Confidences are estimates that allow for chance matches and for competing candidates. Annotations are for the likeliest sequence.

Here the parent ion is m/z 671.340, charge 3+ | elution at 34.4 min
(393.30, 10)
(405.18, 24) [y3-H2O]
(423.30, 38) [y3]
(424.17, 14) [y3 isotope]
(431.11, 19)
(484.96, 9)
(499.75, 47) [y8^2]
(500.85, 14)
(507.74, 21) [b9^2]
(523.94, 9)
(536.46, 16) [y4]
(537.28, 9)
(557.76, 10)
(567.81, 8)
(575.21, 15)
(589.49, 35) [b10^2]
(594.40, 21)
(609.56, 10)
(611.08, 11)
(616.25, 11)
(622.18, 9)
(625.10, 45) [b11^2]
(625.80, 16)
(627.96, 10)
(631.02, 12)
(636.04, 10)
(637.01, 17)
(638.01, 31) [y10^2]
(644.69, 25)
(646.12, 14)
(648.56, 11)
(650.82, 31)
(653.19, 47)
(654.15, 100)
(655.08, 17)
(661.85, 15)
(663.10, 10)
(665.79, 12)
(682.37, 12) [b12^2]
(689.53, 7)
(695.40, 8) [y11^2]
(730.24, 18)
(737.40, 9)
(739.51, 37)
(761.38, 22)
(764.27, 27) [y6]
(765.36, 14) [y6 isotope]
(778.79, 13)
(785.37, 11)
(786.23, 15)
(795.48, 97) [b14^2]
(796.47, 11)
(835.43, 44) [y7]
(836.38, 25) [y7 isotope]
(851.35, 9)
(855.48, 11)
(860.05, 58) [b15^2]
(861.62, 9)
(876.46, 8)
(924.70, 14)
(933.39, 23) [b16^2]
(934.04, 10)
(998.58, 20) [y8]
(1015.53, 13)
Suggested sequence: VIHTTADFEYADLIEFK
Probability: 0.99
Lower-ranked matches: none close
Modifications: none
Elemental formula: C94H138N20O29
Monoisotopic mass: 2010.9939 Da
Intensity explained: 45%
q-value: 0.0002
Neutral mass: 2010.998 Da
Stretches of unproven order: V1-A6, F8-E9

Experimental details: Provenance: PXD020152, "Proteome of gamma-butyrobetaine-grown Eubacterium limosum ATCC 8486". Organism(s): Eubacterium limosum. Sample conditions: strain: ATCC 8486; genome: CP019962.1; material: cells; treatment: gamma-butyrobetaine as growth substrate; dose: 50 mM; medium: defined anaerobic low salt medium. The proteins had been digested by trypsin. For these measurements the instrument was Orbitrap Fusion. Fragment m/z values are accurate only to about 0.5.